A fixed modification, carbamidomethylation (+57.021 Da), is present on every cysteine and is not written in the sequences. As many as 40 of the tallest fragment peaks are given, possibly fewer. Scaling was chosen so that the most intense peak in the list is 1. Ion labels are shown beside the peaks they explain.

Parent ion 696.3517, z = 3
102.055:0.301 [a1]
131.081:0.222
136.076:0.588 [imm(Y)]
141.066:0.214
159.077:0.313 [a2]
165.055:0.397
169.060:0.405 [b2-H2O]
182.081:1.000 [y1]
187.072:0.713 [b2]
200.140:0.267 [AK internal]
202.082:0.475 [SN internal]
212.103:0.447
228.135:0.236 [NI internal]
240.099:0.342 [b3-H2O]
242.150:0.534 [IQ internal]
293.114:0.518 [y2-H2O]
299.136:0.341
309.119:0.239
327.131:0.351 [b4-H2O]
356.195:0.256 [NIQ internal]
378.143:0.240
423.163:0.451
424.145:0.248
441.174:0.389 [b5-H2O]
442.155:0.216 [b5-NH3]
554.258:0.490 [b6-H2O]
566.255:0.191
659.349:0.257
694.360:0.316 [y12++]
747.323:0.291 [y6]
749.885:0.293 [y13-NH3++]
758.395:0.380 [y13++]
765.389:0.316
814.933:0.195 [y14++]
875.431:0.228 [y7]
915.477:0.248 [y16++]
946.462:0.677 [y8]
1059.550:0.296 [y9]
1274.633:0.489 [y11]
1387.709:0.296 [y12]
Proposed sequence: EGASNIQLNTIAKHIDAEY
Probability: 99%
PTMs: none
Chemical formula: C90H143N25O32
Precursor mass error: +0.1 ppm
Backbone bonds with an ion: 11 of 18
Protein match: Short/branched chain specific acyl-CoA dehydrogenase, mitochondrial (ACADSB, P45954)
Location: 414-432
Protein's organism: Homo sapiens
Neutral mass: 2086.033 Da
Order not fixed by the main ion series: E1-G2, S4-N5, N9-T10, H14-E18

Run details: The sample analysed here came from Homo sapiens. The method of fragmentation was HCD.